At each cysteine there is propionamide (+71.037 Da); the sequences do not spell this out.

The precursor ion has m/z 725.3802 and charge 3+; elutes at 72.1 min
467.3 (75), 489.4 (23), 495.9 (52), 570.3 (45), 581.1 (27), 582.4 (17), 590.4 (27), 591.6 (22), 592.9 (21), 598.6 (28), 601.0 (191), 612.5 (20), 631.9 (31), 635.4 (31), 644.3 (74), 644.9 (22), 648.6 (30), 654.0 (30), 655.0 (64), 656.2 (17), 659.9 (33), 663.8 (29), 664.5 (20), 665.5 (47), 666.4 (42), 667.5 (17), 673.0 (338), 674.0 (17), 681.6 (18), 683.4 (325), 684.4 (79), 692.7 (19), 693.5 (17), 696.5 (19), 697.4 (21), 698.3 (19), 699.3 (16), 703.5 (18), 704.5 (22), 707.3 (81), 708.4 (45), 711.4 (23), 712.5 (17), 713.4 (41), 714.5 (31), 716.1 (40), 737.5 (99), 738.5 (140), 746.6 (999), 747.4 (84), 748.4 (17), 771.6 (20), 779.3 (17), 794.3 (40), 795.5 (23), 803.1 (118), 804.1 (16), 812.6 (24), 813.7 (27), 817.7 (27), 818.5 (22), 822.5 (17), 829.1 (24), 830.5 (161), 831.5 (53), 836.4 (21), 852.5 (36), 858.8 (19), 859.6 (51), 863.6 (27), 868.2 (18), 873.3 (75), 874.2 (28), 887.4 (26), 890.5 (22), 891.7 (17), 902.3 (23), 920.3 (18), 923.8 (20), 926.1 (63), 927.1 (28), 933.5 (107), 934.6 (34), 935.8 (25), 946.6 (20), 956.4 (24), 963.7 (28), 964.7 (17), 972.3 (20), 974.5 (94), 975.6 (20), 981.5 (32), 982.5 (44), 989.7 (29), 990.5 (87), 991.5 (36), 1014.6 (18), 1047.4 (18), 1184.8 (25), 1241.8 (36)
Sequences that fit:
  AGVTQIIFGSPLGPDMTNSIR [99%]
Modifications: none; Molecular formula: C95H156N26O30S; Theoretical neutral mass: 2173.1201 Da; Precursor mass error: -0.6 ppm; Bonds covered: 10 of 20; Precursor neutral mass: 2173.119 Da; Residues the ladder does not order: A1-I6, P11-L12, D15-M16, N18-R21
Peak annotations: 489.4 [y4], 570.3 [b6], 590.4 [y5], 601.0 [y11²⁺], 673.0 [y13²⁺], 683.4 [b7], 684.4 [b7+i], 737.5 [y14-H2O²⁺], 746.6 [y14²⁺], 803.1 [y15²⁺], 830.5 [b8], 831.5 [b8+i], 836.4 [y7], 887.4 [b9], 933.5 [y8], 934.6 [y8+i], 974.5 [b10], 975.6 [b10+i], 990.5 [y9], 991.5 [y9+i], 1184.8 [b12], 1241.8 [b13]

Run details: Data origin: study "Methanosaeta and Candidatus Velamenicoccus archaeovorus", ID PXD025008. Peptides were produced with trypsin as the protease. Acquisition: CID on LTQ Orbitrap Velos. Fragment masses are of low resolution, good to about 0.5 m/z.